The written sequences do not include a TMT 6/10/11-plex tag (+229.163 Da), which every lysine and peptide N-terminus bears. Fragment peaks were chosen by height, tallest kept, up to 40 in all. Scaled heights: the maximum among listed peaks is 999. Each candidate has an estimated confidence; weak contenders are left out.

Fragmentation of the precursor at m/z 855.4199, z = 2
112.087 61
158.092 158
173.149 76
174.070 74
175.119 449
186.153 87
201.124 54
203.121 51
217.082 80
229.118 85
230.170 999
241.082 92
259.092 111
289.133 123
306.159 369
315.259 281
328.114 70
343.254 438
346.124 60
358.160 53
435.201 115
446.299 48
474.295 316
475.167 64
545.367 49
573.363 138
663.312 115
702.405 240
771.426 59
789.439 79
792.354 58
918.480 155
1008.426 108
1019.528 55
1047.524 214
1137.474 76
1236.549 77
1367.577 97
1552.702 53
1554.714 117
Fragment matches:
ion	m/z
y1	175.119
y2	306.159
y3	435.201
y5	663.312
y6	792.354
y8	1008.426
y9	1137.474
y10	1236.549
y11	1367.577
b1	343.254
b2	474.295
b3	573.363
b4	702.405
b5	789.439
b6	918.480
b7	1047.524
y1-NH3	158.092
y2-NH3	289.133
b5-H2O	771.426
a1	315.259
a2	446.299
a3	545.367
a7	1019.528
int VE-CO	201.124
int ES	217.082
int VE	229.118
int EE-H2O	241.082
int EE	259.092
int ESE-H2O	328.114
int ESE	346.124
int EEV	358.160
int ESEE	475.167
Imm-R-NH3	112.087
intact tag	230.170
Matches:
#1 LMVESEEVEEMR (prob. 0.99)
Chemical formula: C68[13C]4H121N16[15N]O26S2 | Error: +2.2 ppm | Backbone bonds with an ion: 10 of 11

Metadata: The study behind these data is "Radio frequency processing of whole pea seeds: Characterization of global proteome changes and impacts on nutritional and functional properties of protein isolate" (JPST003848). Derived from Lathyrus oleraceus subsp. oleraceus. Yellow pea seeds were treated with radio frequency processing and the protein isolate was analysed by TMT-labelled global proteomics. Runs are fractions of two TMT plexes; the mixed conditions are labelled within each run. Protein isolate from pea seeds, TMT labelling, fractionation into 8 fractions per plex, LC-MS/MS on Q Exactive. Proteolytic enzyme: trypsin. Instrument = Q Exactive; fragmentation = HCD.